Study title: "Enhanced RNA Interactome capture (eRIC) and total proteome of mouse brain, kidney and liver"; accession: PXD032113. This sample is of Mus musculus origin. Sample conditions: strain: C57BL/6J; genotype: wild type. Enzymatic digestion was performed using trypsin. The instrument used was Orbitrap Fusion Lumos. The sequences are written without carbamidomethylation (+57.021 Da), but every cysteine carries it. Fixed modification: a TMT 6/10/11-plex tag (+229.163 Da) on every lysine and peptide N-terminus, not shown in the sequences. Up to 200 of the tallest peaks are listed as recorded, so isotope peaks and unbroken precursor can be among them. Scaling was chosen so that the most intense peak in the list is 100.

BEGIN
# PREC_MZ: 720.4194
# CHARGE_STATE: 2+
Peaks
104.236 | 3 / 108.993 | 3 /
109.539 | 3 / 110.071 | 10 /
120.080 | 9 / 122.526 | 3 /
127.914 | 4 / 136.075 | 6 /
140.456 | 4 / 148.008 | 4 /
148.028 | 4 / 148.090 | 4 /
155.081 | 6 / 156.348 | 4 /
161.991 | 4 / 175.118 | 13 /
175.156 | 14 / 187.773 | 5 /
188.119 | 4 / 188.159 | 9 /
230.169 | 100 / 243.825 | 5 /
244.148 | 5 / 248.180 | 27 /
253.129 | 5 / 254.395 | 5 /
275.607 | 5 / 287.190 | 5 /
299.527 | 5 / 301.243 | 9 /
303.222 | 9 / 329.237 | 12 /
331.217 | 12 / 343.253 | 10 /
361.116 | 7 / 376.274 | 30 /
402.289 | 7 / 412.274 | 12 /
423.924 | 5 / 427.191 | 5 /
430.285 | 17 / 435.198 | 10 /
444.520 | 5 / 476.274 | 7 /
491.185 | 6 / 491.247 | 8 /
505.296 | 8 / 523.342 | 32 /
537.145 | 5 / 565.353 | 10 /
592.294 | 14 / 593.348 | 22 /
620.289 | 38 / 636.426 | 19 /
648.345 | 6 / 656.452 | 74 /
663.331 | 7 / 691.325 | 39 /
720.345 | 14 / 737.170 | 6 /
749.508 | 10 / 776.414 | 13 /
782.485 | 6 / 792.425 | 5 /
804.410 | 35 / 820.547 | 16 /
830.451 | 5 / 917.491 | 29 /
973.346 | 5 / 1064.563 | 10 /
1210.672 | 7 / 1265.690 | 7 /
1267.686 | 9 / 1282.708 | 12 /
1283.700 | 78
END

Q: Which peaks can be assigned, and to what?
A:
376.27	y1 +K
523.34	y2 +F
636.43	y3 +L
749.51	y4 +L
820.55	y5 +A
331.22	b1 +T
491.25	b2 +C
620.29	b3 +E
691.33	b4 +A
804.41	b5 +L
917.49	b6 +L
1064.56	b7 +F
303.22	a1
592.29	a3
663.33	a4
776.41	a5
361.12	internal-CEA
120.08	Imm-F
230.17	cleaved tag

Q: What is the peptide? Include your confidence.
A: TCEALLFK (99%)

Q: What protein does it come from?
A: Plasmalemma vesicle-associated protein (Plvap, Q91VC4), residues 152 to 159.

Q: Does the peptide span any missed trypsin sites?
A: None present.

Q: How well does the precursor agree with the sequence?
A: Compared with the calculated m/z (720.4203), the error amounts to -1.2 ppm.

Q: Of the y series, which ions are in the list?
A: y1, y2, y3, y4 and y5.